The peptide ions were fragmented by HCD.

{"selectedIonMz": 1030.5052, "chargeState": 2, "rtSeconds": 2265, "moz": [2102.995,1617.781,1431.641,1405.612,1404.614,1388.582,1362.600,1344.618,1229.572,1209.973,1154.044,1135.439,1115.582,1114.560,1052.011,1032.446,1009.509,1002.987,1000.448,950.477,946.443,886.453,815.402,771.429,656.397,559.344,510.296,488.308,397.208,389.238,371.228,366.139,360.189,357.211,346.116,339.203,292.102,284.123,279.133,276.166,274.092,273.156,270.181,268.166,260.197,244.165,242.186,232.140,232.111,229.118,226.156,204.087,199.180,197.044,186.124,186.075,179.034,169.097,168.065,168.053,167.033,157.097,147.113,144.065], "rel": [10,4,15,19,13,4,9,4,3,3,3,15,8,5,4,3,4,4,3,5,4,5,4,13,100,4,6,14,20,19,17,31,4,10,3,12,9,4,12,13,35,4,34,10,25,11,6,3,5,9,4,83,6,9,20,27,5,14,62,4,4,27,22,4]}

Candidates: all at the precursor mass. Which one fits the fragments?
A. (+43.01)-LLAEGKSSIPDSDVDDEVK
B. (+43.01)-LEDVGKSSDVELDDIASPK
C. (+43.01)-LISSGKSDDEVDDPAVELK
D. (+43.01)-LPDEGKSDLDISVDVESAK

C - (+43.01)-LISSGKSDDEVDDPAVELK. b and y ions that find a matching peak: 4 for A, 3 for B, 16 for C and 2 for D.

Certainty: very high, 99%
Peak assignments:
ion	m/z
y1+	147.113
b1+	157.097
internal PA	169.097
internal GK	186.124
internal EV	229.118
a2+	242.186
y2+	260.197
internal PAV	268.166
b2+	270.181
internal SGK	273.156
internal DPA	284.123
b3-H2O+	339.203
b3+	357.211
internal SSGK	360.189
y3-H2O+	371.228
y3+	389.238
internal PAVE	397.208
y4+	488.308
internal PAVEL	510.296
y5+	559.344
y6+	656.397
y7+	771.429
y8+	886.453
b9+	946.443
y10+	1114.560
y12+	1344.618
b13+	1404.614
b13+ isotope	1405.612
y13+	1431.641